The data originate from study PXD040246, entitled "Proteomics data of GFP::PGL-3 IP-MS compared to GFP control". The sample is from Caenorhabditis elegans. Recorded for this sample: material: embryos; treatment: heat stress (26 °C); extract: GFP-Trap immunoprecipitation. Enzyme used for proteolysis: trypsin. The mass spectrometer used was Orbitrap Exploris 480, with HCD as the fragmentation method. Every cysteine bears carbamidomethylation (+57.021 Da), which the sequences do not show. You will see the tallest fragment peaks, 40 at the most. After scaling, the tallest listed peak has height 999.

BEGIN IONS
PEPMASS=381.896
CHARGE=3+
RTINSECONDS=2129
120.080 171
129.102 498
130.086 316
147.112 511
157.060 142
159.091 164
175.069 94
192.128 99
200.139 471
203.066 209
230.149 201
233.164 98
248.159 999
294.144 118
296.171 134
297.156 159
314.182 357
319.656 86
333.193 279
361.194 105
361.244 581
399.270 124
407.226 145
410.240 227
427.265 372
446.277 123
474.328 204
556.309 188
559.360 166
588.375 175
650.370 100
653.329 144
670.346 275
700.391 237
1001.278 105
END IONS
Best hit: KNAIENLLTK
Confidence in the match: confident, 99%
PTMs: none
Chemical formula: C50H90N14O16
Calculated mass: 1142.6659 Da
Explained intensity: 68%
Bonds covered: 7 of 9
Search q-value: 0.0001
Organism: Caenorhabditis elegans
Measured neutral mass: 1142.666 Da
Stretches of unproven order: K1-A3
Fragment annotation: 129.10 is y1-18, 130.09 is y1-17, 147.11 is y1, 230.15 is y2-18, 248.16 is y2, 296.17 is b3-18, 297.16 is b3-17, 314.18 is b3, 361.24 is y3, 399.27 is a4, 410.24 is b4-17, 427.27 is b4, 474.33 is y4, 556.31 is b5, 588.38 is y5, 653.33 is b6-17, 670.35 is b6, 700.39 is y6-17